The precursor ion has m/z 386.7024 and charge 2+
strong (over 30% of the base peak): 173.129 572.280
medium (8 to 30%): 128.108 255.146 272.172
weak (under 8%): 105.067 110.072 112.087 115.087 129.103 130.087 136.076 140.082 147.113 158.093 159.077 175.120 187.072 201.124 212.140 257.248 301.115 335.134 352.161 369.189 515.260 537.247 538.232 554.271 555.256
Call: SIGENPR (0.99)
PTMs: none | Theoretical neutral mass: 771.3875 Da | Precursor mass error: +3.5 ppm | Intensity explained: 87% | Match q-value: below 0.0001 | Observed mass: 771.390 Da | Stretches of unproven order: S1-I2, E4-N5
Peak assignments:
112.087 imm(R-NH3)
158.093 y1-NH3
159.077 GE-CO internal
173.129 a2
175.120 y1
187.072 GE internal
201.124 b2
255.146 y2-NH3
272.172 y2
301.115 GEN internal
369.189 y3-NH3
515.260 y4
554.271 y5-H2O
555.256 y5-NH3
572.280 y5

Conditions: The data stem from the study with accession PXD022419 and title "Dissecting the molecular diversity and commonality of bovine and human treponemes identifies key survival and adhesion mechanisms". The enzyme used for digestion was trypsin. Instrument used: Q Exactive.